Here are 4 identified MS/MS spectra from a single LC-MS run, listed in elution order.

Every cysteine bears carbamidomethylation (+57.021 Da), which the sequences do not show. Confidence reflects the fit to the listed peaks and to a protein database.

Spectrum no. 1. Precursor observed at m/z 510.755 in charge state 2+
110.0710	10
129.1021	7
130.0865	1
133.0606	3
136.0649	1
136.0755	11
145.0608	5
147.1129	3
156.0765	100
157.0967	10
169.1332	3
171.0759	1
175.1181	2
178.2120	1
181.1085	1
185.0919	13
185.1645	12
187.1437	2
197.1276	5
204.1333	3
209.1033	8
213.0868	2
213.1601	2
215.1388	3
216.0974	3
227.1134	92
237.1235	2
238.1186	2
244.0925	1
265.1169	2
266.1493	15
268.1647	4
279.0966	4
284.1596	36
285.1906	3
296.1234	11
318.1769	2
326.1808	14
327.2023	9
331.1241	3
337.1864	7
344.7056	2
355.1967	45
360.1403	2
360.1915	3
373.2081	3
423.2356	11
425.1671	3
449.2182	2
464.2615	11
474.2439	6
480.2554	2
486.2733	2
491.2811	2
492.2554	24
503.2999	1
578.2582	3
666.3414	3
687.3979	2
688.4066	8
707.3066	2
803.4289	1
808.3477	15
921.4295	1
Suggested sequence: VITEEMNGK (0.90)
Calculated monoisotopic mass: 1019.4957 Da
Peaks accounted for: y1-H2O 129.10; y1-NH3 130.09; y1 147.11; a2 185.16; y2 204.13; b2 213.16; y3 318.18; y4 449.22; y5 578.26; y6 707.31; y7 808.35; y8 921.43

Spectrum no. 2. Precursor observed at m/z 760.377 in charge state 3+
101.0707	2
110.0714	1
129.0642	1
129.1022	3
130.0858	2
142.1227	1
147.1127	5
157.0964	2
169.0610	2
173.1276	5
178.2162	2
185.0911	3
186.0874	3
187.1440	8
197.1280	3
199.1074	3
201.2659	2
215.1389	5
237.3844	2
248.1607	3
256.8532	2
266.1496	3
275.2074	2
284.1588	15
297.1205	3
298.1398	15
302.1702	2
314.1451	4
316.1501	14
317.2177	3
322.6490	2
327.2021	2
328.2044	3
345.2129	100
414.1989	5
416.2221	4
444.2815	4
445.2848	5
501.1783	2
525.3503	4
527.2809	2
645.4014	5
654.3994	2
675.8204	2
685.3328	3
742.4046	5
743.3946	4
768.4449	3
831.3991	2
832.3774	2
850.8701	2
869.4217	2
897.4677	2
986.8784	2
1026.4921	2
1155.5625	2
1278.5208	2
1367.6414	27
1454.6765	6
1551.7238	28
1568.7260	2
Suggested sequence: ITSLQGQPSPDEEENEHLKK (0.99)
Calculated monoisotopic mass: 2278.1077 Da
Peaks accounted for: immonium Q 101.07; immonium H 110.07; y1-H2O 129.10; y1-NH3 130.09; y1 147.11; a2 187.14; b2-H2O 197.13; b2 215.14; y2 275.21; b3-H2O 284.16; b3 302.17; int(QGQ) 314.15; y4 525.35; y5 654.40; y14-H2O(2+) 831.40; y9 1155.56; y11 1367.64; y12 1454.68; y13 1551.72

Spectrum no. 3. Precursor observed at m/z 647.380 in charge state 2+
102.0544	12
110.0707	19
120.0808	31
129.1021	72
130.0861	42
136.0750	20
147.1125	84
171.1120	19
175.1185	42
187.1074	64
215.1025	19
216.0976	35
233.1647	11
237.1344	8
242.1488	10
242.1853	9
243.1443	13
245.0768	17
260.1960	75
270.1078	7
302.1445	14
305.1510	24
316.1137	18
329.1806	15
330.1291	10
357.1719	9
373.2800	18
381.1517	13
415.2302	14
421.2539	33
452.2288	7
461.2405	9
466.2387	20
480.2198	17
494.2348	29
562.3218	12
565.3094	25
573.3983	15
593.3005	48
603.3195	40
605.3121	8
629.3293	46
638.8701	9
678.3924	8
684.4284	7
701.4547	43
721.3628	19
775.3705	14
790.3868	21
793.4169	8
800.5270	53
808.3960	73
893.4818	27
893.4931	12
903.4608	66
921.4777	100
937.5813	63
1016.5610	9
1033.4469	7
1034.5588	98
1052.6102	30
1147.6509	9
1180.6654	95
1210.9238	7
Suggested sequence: IGADHVQSLLLK (0.99)
Calculated monoisotopic mass: 1292.7452 Da
Peaks accounted for: immonium H 110.07; y1-H2O 129.10; y1-NH3 130.09; y1 147.11; b2 171.11; int(QS) 216.10; int(HV) 237.13; b3 242.15; y2-H2O 242.19; y2 260.20; a4 329.18; b4 357.17; y3 373.28; int(GADH) 381.15; b9(2+) 461.24; a5 466.24; int(DHVQ) 480.22; b5 494.23; y10(2+) 562.32; a6 565.31; y5 573.40; b6 593.30; parent-NH3(2+) 638.87; y6-NH3 684.43; y6 701.45; b7 721.36; b8-H2O 790.39; y7 800.53; b8 808.40; a9 893.48; b9-H2O 903.46; b9 921.48; y8 937.58; b10-H2O 1016.56; b10 1034.56; y9 1052.61; b11 1147.65; y11 1180.67

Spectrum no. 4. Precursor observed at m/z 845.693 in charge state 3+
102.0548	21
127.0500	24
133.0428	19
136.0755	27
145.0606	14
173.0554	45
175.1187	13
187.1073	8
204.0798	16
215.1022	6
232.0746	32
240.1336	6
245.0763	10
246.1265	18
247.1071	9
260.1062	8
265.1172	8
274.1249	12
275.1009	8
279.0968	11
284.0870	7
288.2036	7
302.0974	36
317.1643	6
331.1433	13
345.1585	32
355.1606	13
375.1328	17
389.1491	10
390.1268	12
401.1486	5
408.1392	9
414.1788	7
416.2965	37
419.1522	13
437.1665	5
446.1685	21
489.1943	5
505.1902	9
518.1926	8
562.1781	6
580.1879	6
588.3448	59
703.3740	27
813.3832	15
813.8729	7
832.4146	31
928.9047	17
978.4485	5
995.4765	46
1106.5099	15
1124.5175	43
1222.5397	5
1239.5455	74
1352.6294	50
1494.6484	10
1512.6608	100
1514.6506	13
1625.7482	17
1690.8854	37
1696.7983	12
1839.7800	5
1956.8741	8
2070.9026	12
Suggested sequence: GDEYDVCAICLDEYEDGDKLR (0.99)
Calculated monoisotopic mass: 2534.0577 Da
Peaks accounted for: immonium E 102.05; immonium C(cam) 133.04; immonium Y 136.08; a2 145.06; b2 173.06; y1 175.12; int(DV-CO) 187.11; int(CA-CO) 204.08; int(DV) 215.10; int(CA) 232.07; int(DE) 245.08; int(VC) 260.11; int(YD) 279.10; b3-H2O 284.09; y2 288.20; b3 302.10; int(VCA) 331.14; int(CAI) 345.16; int(DVC) 375.13; int(CLD) 389.15; int(DEY-H2O) 390.13; int(DEY) 408.14; y3 416.30; int(DVCA) 446.17; int(CAIC) 505.19; int(CLDE) 518.19; b5-H2O 562.18; b5 580.19; y5 588.34; y6 703.37; y13(2+) 813.38; y7 832.41; y15(2+) 928.90; y16(2+) 978.45; y8 995.48; y9-H2O 1106.51; y9 1124.52; y10 1239.55; y11 1352.63; y12-H2O 1494.65; y12 1512.66; y13 1625.75; y14 1696.80; y15-NH3 1839.78; y17 2070.90

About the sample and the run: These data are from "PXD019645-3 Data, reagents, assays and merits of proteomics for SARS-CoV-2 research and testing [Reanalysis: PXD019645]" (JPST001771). Sample details: material: cells. The peptides result from digestion with trypsin. Instrument of acquisition: Orbitrap Fusion Lumos.